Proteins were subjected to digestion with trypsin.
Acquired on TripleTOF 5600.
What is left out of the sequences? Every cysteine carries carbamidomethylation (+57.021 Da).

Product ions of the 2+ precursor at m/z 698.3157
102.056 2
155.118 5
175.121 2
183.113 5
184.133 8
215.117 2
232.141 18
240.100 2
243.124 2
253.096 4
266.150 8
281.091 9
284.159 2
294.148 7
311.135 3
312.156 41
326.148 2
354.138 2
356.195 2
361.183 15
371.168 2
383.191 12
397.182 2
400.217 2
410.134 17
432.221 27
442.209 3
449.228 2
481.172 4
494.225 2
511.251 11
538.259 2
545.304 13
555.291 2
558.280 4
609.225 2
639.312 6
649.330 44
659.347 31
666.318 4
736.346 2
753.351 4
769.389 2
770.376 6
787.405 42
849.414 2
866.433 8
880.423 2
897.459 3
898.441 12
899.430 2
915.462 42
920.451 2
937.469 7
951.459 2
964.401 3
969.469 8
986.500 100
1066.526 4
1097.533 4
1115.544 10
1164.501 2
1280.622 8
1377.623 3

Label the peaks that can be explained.
175.12 is y1, 232.14 is y2, 361.18 is y3, 432.22 is y4, 545.30 is y5, 659.35 is y6, 787.41 is y7, 915.46 is y8, 986.50 is y9, 1115.54 is y10, 558.28 is y10^2+, 281.09 is b2, 410.13 is b3, 481.17 is b4, 609.23 is b5, 964.40 is b8, 1164.50 is b10, 215.12 is y2-17, 769.39 is y7-18, 770.38 is y7-17, 897.46 is y8-18, 898.44 is y8-17, 449.23 is y8-18^2+, 969.47 is y9-17, 1097.53 is y10-18, 183.11 is b2-98, 312.16 is b3-98, 383.19 is b4-98, 511.25 is b5-98, 639.31 is b6-98, 753.35 is b7-98, 866.43 is b8-98, 937.47 is b9-98, 1066.53 is b10-98, 253.10 is a2, 649.33 is precursor-98^2+, 356.20 is internal QNL, 371.17 is internal QQN, 102.06 is imm. E

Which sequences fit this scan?
S[Phospho]LEAQQNLAEGR, 99%

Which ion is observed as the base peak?
For m/z 986.500, the assignment is y9: the last 9 residues (AQQNLAEGR), charge 1+.

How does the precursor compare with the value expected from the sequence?
The expected m/z is 698.3168, making the error -1.6 ppm.